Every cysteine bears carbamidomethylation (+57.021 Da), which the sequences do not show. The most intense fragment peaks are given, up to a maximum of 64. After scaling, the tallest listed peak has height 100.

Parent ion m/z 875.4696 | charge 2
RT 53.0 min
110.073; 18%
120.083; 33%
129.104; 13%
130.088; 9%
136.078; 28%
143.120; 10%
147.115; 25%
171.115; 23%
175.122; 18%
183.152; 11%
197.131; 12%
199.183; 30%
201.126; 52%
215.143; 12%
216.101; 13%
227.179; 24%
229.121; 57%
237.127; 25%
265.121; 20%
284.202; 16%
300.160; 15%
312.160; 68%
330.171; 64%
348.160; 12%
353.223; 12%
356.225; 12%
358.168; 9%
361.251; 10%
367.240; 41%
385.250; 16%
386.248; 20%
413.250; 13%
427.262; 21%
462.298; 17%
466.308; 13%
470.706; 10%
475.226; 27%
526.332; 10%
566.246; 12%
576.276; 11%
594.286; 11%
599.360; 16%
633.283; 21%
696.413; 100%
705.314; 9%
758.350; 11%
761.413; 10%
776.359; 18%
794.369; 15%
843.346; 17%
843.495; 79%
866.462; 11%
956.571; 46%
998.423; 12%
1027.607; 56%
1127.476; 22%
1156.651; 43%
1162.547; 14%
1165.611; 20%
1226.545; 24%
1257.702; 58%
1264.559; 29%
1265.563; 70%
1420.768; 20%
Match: DLTYTEAIFPHTTLK
P(correct): 99%
Modifications: none
Molecular formula: C81H124N18O25
Precursor error: +14.9 ppm
Matched intensity: 57%
Bond coverage: 11 of 14
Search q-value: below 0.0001
Residues the ladder does not order: D1-L2, I8-F9, T13-L14
Fragment assignments:
110.073,H immonium
120.083,F immonium
129.104,y1-H2O
130.088,y1-NH3
136.078,Y immonium
147.115,y1
197.131,int(LT-H2O)
201.126,a2
215.143,int(LT)
229.121,b2
237.127,int(TY-CO)
265.121,int(TY)
312.160,b3-H2O
330.171,b3
361.251,y3
462.298,y4
475.226,b4-H2O
576.276,b5-H2O
594.286,b5
599.360,y5
696.413,y6
705.314,b6-H2O
761.413,y13^2
776.359,b7-H2O
794.369,b7
866.462,parent-H2O^2
956.571,y8
1027.607,y9
1156.651,y10
1257.702,y11
1420.768,y12

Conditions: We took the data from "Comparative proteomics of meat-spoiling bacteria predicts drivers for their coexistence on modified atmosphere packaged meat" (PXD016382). Sample conditions: material: bacterial cells; medium: meat simulation medium; time: exponential growth phase. Enzyme used for proteolysis: trypsin. How were the spectra acquired? On Q Exactive HF-X, using HCD.